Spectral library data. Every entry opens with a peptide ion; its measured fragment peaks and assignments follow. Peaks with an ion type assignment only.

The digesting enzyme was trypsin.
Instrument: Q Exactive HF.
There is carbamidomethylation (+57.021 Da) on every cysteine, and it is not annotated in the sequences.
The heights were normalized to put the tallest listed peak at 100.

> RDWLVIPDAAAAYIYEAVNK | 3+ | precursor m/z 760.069
213.087	26 = int. PD
261.155	14 = y2
284.122	43 = int. PDA
293.114	9 = int. YE
355.161	14 = int. PDAA
364.147	9 = int. YEA
533.782	13 = b9^2
560.300	8 = y5
571.292	7 = b4
670.372	46 = b5
723.359	40 = y6
755.451	8 = a6
783.453	100 = b6
836.454	14 = y7
995.519	27 = b8
999.510	12 = y8
1066.559	10 = b9
1070.545	12 = y9
1137.589	10 = b10
1141.586	9 = y10
1279.673	23 = b12
Confidence: 99%